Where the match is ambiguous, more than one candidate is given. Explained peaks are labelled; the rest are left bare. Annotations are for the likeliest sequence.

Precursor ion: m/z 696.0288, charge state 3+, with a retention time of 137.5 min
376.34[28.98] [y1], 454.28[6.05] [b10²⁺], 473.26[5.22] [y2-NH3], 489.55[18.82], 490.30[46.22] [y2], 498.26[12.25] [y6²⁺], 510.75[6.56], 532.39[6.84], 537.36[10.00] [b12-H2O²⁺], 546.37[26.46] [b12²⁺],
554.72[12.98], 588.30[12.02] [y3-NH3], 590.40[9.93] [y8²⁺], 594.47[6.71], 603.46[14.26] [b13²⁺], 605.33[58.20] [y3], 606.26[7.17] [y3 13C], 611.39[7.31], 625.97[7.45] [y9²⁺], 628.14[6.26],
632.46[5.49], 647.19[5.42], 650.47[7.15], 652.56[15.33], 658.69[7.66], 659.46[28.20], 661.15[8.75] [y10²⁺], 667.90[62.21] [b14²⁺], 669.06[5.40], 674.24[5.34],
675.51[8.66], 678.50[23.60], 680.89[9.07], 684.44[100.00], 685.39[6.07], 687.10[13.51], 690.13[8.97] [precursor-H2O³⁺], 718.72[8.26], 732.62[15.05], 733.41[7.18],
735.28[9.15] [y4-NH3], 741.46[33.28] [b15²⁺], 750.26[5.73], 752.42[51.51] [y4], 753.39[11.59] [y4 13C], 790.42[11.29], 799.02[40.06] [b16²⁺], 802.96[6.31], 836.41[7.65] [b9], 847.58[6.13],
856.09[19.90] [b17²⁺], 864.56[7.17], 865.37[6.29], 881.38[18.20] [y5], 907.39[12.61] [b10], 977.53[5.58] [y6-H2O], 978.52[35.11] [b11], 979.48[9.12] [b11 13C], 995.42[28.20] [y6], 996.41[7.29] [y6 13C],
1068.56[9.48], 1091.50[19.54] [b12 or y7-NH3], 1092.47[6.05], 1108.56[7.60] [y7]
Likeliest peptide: GHTGIGELAAALNEFDNK(+229.16) 99%
Theoretical neutral mass: 2085.0694 Da
Share of listed intensity explained: 62%
Backbone bonds with an ion: 10 of 17
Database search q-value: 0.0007
Order not shown by the fragments: G1-L8

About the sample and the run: The sample analysed here came from Homo sapiens. Protein digestion was performed with trypsin. Recorded with CID fragmentation (instrument: Orbitrap Fusion). Low-resolution MS/MS; allow 0.5 m/z on fragment masses.